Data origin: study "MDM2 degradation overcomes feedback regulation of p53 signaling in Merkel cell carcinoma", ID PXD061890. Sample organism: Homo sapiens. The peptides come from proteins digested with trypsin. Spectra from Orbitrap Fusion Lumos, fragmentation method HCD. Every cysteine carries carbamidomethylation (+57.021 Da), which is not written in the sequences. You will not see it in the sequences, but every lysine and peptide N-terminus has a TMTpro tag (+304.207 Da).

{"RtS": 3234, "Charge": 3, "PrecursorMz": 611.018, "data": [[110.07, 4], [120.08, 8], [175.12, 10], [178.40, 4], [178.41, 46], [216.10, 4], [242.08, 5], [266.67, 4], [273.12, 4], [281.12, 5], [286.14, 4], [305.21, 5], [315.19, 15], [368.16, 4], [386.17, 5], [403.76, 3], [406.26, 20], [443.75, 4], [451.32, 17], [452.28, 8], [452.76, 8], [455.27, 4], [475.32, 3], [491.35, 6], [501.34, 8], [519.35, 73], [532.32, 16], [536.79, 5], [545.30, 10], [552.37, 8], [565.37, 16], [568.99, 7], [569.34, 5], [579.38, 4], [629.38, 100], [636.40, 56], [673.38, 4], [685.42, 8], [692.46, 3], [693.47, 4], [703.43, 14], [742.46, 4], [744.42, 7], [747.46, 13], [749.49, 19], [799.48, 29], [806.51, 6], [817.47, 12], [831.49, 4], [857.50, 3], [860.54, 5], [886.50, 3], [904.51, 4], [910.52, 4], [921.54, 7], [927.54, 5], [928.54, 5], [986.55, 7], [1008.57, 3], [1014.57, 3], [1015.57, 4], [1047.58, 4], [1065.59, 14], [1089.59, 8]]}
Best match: TLPSNSQGIPPFLR [high]
Mods: only the fixed ones | Formula: C77[13C]7H136N20[15N]2O23 | Explained intensity: 54% | Bonds covered: 10 of 13 | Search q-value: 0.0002 | Precursor neutral mass: 1830.032 Da | Residues the ladder does not order: P3-S4, P11-L13
Peaks accounted for:
imm. F	120.08
y1	175.12
internal SQ	216.10
y4^2+	266.67
internal SQG	273.12
whole tag	305.21
y5^2+	315.19
internal PSNS	386.17
b1	406.26
internal IPPF	455.27
a2	491.35
b2-18	501.34
b2	519.35
y4	532.32
y5	629.38
b4-18	685.42
b4	703.43
y6	742.46
y7	799.48
b5	817.47
b6-18	886.50
b6	904.51
y8-17	910.52
y8	927.54
y8 13C	928.54
y9	1014.57
y9 13C	1015.57
b8	1089.59